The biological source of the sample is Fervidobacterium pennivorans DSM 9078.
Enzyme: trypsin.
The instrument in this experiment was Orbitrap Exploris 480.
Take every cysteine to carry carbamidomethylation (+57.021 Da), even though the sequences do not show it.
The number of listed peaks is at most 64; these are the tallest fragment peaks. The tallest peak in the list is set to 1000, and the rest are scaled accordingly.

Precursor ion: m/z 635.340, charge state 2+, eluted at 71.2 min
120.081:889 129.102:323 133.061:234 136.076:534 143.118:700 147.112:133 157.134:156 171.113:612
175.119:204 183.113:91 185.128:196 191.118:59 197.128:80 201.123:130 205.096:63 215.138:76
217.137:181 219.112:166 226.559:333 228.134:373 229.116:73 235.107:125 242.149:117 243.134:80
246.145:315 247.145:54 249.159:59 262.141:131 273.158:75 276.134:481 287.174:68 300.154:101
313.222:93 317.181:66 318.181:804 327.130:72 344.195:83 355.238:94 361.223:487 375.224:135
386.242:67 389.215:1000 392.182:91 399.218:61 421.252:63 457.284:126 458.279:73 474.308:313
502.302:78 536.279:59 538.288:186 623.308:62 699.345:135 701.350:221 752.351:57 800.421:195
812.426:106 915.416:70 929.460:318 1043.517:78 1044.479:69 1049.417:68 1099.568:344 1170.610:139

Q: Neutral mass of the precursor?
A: Multiplying (m/z − 1.00728) by 2 gives a neutral mass of 1268.665 Da.

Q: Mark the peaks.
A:
147.11 → y_1
262.14 → y_2
375.22 → y_3
538.29 → y_4
701.35 → y_5
800.42 → y_6
929.46 → y_7
1099.57 → y_9
1170.61 → y_10
171.11 → b_2
228.13 → b_3
129.10 → y_1-H2O
143.12 → a_2
242.15 → int(AGL)
300.15 → int(GLE)
392.18 → int(EVY)
136.08 → imm(Y)

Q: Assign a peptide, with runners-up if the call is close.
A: VAGLEVYYLDK (near certain)

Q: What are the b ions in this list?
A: b2 and b3.

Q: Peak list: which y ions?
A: y1, y2, y3, y4, y5, y6, y7, y9 and y10.

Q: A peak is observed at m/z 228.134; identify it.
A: m/z 228.134 is labelled b_3, which refers to the first 3 residues (VAG), charge 1+.

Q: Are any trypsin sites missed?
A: None were missed.